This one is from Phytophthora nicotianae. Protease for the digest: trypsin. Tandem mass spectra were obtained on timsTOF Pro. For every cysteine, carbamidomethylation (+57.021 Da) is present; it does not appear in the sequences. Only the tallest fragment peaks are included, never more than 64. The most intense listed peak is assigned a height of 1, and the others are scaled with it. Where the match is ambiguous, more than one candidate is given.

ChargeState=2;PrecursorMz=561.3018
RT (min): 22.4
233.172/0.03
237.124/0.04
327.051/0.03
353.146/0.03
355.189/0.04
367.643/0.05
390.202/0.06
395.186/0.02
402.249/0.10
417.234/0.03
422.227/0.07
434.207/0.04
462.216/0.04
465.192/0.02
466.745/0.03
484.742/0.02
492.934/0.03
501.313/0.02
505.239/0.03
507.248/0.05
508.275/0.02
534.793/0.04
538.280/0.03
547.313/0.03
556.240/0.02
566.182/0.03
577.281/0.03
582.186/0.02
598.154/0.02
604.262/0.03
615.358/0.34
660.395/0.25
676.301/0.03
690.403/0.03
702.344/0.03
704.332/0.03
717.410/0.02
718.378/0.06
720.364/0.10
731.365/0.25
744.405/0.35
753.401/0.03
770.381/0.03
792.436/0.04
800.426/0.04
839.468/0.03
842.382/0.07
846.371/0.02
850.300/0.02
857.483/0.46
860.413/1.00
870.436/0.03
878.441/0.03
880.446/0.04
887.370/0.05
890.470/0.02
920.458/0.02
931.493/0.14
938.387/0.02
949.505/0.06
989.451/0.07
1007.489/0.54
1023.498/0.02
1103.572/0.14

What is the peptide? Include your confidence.
TYLENVVAGR
Confidence: near certain
Other candidates: -

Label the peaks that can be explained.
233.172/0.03 ?
237.124/0.04 a2
327.051/0.03 ?
353.146/0.03 ?
355.189/0.04 ?
367.643/0.05 ?
390.202/0.06 ?
395.186/0.02 ?
402.249/0.10 y4
417.234/0.03 ?
422.227/0.07 ?
434.207/0.04 ?
462.216/0.04 ?
465.192/0.02 ?
466.745/0.03 ?
484.742/0.02 ?
492.934/0.03 ?
501.313/0.02 y5
505.239/0.03 ?
507.248/0.05 b4
508.275/0.02 ?
534.793/0.04 ?
538.280/0.03 ?
547.313/0.03 ?
556.240/0.02 ?
566.182/0.03 ?
577.281/0.03 ?
582.186/0.02 ?
598.154/0.02 ?
604.262/0.03 b5-NH3
615.358/0.34 y6
660.395/0.25 ?
676.301/0.03 ?
690.403/0.03 ?
702.344/0.03 b6-H2O
704.332/0.03 ?
717.410/0.02 ?
718.378/0.06 ?
720.364/0.10 b6
731.365/0.25 ?
744.405/0.35 y7
753.401/0.03 ?
770.381/0.03 ?
792.436/0.04 ?
800.426/0.04 ?
839.468/0.03 y8-H2O
842.382/0.07 ?
846.371/0.02 ?
850.300/0.02 ?
857.483/0.46 y8
860.413/1.00 ?
870.436/0.03 ?
878.441/0.03 ?
880.446/0.04 ?
887.370/0.05 ?
890.470/0.02 b8
920.458/0.02 ?
931.493/0.14 ?
938.387/0.02 ?
949.505/0.06 ?
989.451/0.07 ?
1007.489/0.54 ?
1023.498/0.02 ?
1103.572/0.14 ?

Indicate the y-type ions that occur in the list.
y4, y5, y6, y7 and y8.

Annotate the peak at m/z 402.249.
For m/z 402.249, the assignment is y4: the last 4 residues (VAGR), charge 1+.

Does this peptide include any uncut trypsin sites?
Missed sites: 0.

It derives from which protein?
26S proteasome non-ATPase regulatory subunit 7 (AM587_10013243, W2LH43), residues 218 to 227; the same sequence is also encoded elsewhere (other genes: 1).